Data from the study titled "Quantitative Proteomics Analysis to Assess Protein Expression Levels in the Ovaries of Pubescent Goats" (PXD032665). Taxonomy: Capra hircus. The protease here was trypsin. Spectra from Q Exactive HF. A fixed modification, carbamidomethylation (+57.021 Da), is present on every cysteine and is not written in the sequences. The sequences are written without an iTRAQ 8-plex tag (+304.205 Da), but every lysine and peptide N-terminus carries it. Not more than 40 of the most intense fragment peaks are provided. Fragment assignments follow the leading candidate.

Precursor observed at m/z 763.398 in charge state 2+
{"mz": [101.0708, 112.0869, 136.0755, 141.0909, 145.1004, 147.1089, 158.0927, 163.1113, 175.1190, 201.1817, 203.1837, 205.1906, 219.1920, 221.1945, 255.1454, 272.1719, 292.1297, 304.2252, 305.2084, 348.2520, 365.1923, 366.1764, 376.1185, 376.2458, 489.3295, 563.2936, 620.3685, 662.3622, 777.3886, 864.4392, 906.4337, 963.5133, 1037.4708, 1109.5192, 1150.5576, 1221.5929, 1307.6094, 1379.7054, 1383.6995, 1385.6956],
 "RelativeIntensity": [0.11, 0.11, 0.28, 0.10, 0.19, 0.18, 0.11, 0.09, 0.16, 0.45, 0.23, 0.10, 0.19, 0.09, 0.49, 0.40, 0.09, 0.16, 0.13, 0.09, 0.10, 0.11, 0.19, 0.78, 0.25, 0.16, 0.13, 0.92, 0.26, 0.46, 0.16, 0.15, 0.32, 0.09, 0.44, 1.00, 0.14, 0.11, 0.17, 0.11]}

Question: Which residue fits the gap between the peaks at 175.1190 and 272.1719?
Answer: Delta = 97.0529; match: proline (P) (residue mass 97.0528).

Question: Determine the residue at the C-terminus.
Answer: It is arginine (R).

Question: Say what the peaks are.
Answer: {"y1 +R": 175.1190, "y2 +P": 272.1719, "y4 +YQ": 563.2936, "y5 +V": 662.3622, "y6 +D": 777.3886, "y7 +E": 906.4337, "y8 +M": 1037.4708, "y9 +L": 1150.5576, "b1 +A": 376.2458, "b2 +L": 489.3295, "b3 +M": 620.3685, "b5 +ED": 864.4392, "b6 +V": 963.5133, "y1-NH3": 158.0927, "y2-NH3": 255.1454, "a1": 348.2520, "YQ internal": 292.1297, "MED internal": 376.1185, "Imm-Q": 101.0708, "Imm-R-NH3": 112.0869, "Imm-Y": 136.0755}

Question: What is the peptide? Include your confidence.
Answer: ALMEDVYQPR
Posterior probability: 99%

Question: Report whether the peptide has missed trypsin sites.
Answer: None were missed.

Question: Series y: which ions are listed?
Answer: y1, y2, y4, y5, y6, y7, y8 and y9.

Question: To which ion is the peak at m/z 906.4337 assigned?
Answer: mz=906.4337; ion=y7; description=the last 7 residues (EDVYQPR), charge 1+